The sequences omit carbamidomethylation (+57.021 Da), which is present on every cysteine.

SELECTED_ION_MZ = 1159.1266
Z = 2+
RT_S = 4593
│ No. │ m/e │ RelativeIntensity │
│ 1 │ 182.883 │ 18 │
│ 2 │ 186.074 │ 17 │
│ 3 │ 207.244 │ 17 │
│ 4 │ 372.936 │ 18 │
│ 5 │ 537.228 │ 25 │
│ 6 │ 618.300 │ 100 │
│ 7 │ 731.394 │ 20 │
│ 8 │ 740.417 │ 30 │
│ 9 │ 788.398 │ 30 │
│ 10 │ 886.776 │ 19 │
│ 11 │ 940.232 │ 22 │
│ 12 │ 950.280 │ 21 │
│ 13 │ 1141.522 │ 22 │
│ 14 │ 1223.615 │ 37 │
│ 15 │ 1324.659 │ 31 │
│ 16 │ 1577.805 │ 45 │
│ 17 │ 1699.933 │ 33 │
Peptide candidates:
- ILGSLQQGPVTGHQLGLPTEGSK 60%
Neutral mass: 2316.239 Da
Annotated peaks:
y6: 618.300
y16: 1577.805
y12: 1223.615
b17: 1699.933
y13: 1324.659
b7: 740.417
y8: 788.398
y7: 731.394

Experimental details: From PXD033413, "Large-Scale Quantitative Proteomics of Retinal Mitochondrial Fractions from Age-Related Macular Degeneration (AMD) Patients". The specimen is from Homo sapiens. Recorded for this sample: material: retinal pigment epithelium, organelle-enriched fraction; clinical group: no AMD (Minnesota Grading System stage 1). Digestion enzyme: trypsin. Tandem mass spectra were obtained on Orbitrap Fusion Lumos.